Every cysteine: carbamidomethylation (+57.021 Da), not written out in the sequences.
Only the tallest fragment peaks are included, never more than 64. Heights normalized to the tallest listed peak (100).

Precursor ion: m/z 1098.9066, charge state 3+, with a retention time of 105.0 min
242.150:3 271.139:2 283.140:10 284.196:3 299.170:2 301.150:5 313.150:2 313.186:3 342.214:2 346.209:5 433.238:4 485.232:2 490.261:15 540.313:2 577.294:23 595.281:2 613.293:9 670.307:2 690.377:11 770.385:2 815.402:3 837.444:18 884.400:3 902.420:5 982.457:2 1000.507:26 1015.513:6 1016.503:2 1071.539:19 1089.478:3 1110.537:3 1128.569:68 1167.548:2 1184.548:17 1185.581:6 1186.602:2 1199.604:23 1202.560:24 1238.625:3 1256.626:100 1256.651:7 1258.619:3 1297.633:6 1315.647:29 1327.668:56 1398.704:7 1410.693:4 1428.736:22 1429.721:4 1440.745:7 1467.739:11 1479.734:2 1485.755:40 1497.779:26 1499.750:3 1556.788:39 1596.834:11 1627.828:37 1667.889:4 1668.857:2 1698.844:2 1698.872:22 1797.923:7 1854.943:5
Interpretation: ATQPSQGGSSSTILLGAAAVGIAGAGAYFLSGSGAAK
Certainty: very strong, 99%
Mods: none
Formula: C143H232N40O49
Precursor mass error: +2.7 ppm
Intensity explained: 91%
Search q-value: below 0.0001
Protein match: NADH-cytochrome b5 reductase (SMACR_02843, A0A8S8ZPZ1)
Organism: Sordaria macrospora
Observed mass: 3293.698 Da
Residues the ladder does not order: A1-Q3, P4-S5, G8-T12, G34-K37
Fragment assignments:
242.150 3 internal LGA
271.139 2 internal GAAA
283.140 10 b_3-H2O
284.196 3 internal LLG
299.170 2 internal AAVG
301.150 5 b_3
313.150 2 internal QPS
313.186 3 internal LGAA
342.214 2 n/a
346.209 5 y_4
433.238 4 y_5
485.232 2 b_5
490.261 15 y_6
540.313 2 n/a
577.294 23 y_7
595.281 2 b_6-H2O
613.293 9 b_6
670.307 2 b_7
690.377 11 y_8
770.385 2 n/a
815.402 3 n/a
837.444 18 y_9
884.400 3 n/a
902.420 5 n/a
982.457 2 n/a
1000.507 26 y_10
1015.513 6 n/a
1016.503 2 n/a
1071.539 19 y_11
1089.478 3 b_12
1110.537 3 n/a
1128.569 68 y_12
1167.548 2 n/a
1184.548 17 b_13-H2O
1185.581 6 n/a
1186.602 2 n/a
1199.604 23 y_13
1202.560 24 b_13
1238.625 3 y_14-H2O
1256.626 100 y_14
1256.651 7 n/a
1258.619 3 n/a
1297.633 6 b_14-H2O
1315.647 29 b_14
1327.668 56 y_15
1398.704 7 n/a
1410.693 4 n/a
1428.736 22 b_15
1429.721 4 n/a
1440.745 7 y_16
1467.739 11 b_16-H2O
1479.734 2 n/a
1485.755 40 b_16
1497.779 26 y_17
1499.750 3 n/a
1556.788 39 b_17
1596.834 11 y_18
1627.828 37 b_18
1667.889 4 y_19
1668.857 2 n/a
1698.844 2 n/a
1698.872 22 b_19
1797.923 7 b_20
1854.943 5 b_21

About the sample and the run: Species: Sordaria macrospora. The sample: strain: R19027 (wild type); genotype: wild type; genome: PRJNA391581; material: mycelium; time: 7 days; medium: BMM liquid medium; method: trypsin digestion, pH 8. Protein digestion was performed with trypsin.